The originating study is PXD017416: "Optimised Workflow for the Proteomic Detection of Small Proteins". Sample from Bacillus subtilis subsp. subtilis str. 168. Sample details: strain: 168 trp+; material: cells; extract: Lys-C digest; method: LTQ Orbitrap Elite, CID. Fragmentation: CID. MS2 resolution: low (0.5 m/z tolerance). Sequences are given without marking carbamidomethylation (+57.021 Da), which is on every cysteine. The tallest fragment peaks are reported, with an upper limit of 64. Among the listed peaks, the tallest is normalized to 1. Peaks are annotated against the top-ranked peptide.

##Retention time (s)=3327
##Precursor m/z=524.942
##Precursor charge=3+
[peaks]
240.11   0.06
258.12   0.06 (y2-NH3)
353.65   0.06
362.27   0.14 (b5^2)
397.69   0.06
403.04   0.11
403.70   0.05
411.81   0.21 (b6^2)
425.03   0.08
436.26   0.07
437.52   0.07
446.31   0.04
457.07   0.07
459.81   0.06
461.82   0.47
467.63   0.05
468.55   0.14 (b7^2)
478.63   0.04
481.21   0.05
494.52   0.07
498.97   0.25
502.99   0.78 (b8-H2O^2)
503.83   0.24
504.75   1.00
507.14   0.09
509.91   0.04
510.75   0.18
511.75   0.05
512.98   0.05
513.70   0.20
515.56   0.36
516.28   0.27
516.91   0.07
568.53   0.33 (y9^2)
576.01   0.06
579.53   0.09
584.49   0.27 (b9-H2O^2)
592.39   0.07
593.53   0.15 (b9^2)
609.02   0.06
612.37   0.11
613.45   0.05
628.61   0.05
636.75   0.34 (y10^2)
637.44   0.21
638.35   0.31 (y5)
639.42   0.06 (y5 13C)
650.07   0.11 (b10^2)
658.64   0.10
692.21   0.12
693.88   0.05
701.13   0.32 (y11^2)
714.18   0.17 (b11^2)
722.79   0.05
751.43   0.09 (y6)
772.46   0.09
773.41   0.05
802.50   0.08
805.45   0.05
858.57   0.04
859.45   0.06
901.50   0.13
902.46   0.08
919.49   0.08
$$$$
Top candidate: (carb)-EQHERVLSYIQK [0.70]; else anything else [0.30]
Observed mass: 1571.804 Da